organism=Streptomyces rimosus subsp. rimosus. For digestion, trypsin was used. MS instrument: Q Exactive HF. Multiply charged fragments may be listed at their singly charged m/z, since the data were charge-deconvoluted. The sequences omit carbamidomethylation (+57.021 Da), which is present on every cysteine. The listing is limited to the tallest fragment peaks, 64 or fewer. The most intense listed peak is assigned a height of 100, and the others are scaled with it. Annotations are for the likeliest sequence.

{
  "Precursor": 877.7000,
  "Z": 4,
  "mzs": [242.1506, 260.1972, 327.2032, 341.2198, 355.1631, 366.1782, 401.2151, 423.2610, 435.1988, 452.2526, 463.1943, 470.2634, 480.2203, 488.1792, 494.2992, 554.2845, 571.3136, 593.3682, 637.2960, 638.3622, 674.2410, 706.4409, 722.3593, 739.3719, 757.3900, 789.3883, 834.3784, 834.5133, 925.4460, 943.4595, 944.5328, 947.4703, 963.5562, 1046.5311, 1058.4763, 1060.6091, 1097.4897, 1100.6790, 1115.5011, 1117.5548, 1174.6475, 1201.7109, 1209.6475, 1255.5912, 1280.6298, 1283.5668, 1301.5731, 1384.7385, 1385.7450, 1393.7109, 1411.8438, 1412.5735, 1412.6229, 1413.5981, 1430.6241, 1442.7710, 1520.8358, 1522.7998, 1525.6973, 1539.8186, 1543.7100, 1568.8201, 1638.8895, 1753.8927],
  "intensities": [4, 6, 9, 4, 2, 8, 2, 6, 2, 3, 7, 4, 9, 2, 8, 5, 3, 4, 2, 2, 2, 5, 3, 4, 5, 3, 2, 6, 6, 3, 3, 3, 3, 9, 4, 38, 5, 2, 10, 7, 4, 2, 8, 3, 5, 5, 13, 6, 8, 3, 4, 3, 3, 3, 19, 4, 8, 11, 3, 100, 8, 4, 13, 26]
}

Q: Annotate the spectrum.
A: b2 at 242.1506, y2 at 260.1972, int. VQV at 327.2032, int. LVQ at 341.2198, int. PEQ at 355.1631, int. PGPN at 366.1782, y3 at 423.2610, b4-H2O at 452.2526, b4 at 470.2634, int. PGPNN at 480.2203, int. WGED at 488.1792, y4 at 494.2992, b5-NH3 at 554.2845, b5 at 571.3136, y5 at 593.3682, b6-H2O at 739.3719, b6 at 757.3900, y7 at 834.5133, b8-H2O at 925.4460, b8 at 943.4595, y8 at 963.5562, b9 at 1058.4763, y9 at 1060.6091, b10-H2O at 1097.4897, b10 at 1115.5011, y10 at 1174.6475, b11-H2O at 1283.5668, b11 at 1301.5731, y12 at 1385.7450, b12-H2O at 1412.6229, b12-NH3 at 1413.5981, b12 at 1430.6241, y13 at 1442.7710, y14-NH3 at 1522.7998, b13-H2O at 1525.6973, y14 at 1539.8186, b13 at 1543.7100, y15 at 1638.8895

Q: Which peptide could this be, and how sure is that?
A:
- QILDTWGEDGWELVQVVPGPNNPEQLVAYLK (99%)